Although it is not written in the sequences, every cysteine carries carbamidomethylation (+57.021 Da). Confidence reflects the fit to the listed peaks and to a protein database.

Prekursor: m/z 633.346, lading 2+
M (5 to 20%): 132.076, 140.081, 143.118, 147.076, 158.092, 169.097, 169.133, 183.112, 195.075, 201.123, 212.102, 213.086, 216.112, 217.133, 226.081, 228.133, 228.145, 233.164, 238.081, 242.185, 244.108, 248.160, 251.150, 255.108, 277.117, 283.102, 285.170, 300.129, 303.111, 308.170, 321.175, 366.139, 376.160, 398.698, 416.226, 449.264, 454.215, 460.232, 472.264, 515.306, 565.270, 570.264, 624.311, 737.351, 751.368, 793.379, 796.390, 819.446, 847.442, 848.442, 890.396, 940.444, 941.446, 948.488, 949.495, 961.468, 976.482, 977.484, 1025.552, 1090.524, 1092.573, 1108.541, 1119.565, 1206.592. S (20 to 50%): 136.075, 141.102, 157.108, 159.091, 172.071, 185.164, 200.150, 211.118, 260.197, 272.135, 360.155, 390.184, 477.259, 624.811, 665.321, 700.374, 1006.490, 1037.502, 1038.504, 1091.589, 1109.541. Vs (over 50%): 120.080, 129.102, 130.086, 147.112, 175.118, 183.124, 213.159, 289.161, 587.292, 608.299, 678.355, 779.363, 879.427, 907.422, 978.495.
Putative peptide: (+26.02)-RFFMGNQVLK
Estimated probability: 55%
Fragment ions: 120.080 imm F, 129.102 y1-18, 130.086 y1-17, 147.112 y1, 183.124 b1, 242.185 y2-18, 260.197 y2, 300.129 int(GNQ), 303.111 int(MGN), 390.184 b6(2+), 449.264 a3, 454.215 b7(2+), 460.232 b3-17, 477.259 b3, 608.299 b4, 665.321 b5, 751.368 a6, 779.363 b6, 879.427 a7, 890.396 b7-17, 907.422 b7, 978.495 a8, 1006.490 b8, 1119.565 b9

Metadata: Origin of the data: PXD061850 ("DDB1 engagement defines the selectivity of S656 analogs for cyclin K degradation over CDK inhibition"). Sample source (organism): Homo sapiens. OCI-AML5 cells treated with DMSO or 8 µM S656 for 5 h, lysed in Triton X-100 buffer, trypsin digested; Q Exactive HF with FAIMS stepping six compensation voltages, m/z 540-661 window; PEAKS X Pro and DEP analysis. Conditions of this sample: strain: OCI-AML5; material: cells. Proteolysis was carried out with trypsin. Instrument = Q Exactive HF; fragmentation = HCD.